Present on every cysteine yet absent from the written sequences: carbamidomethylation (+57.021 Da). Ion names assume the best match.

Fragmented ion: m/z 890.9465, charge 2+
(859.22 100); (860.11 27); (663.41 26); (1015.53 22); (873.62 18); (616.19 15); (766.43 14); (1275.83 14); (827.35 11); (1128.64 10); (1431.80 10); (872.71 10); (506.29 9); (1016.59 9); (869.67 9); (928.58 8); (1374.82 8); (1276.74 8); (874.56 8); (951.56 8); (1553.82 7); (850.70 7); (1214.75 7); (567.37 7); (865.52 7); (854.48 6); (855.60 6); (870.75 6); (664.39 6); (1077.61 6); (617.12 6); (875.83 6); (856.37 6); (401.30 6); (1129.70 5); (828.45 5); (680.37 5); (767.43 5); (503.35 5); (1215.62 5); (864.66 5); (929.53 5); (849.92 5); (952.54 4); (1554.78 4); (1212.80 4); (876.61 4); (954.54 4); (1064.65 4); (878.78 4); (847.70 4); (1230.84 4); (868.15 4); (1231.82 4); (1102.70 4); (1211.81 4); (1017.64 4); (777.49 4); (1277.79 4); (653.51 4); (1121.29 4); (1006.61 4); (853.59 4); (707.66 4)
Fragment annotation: {"y5": 567.37, "y6 +I": 680.37, "y8 +TF": 928.58, "y9 +S": 1015.53, "y10 +L": 1128.64, "y11 +F": 1275.83, "y13 +YD": 1553.82, "y13++": 777.49, "b4": 506.29, "b5 +F": 653.51, "b6 +L": 766.43, "b7 +S": 853.59, "b8 +T": 954.54, "b10 +FI": 1214.75, "y6-NH3": 663.41, "a12": 1374.82, "a13": 1431.80, "y7 or y14++": 827.35, "y6-NH3 M+1": 664.39, "b6 M+1": 767.43, "y8 M+1": 929.53, "y9 M+1": 1016.59, "y10 M+1": 1129.70, "b10 M+1": 1215.62, "y11 M+1": 1276.74, "y13 M+1": 1554.78}
Peptide matches:
  KVYDFLSTFITSGM(+15.99)R - 99%
Mods: oxidation on M14 | Monoisotopic mass: 1779.8866 Da | Backbone bonds with an ion: 8 of 14 | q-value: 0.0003 | Residues the ladder does not order: K1-V2, Y3-D4, T11-R15

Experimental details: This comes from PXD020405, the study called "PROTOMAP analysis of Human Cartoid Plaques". Species sampled: Homo sapiens. Recorded for this sample: material: carotid atherosclerotic plaque tissue; clinical group: carotid atherosclerosis; method: SDS-PAGE in-gel tryptic digest, label-free LC-MS/MS; fraction: gel band 1. The enzyme used for digestion was trypsin. Dissociation method: CID. Fragment masses are of low resolution, good to about 0.5 m/z.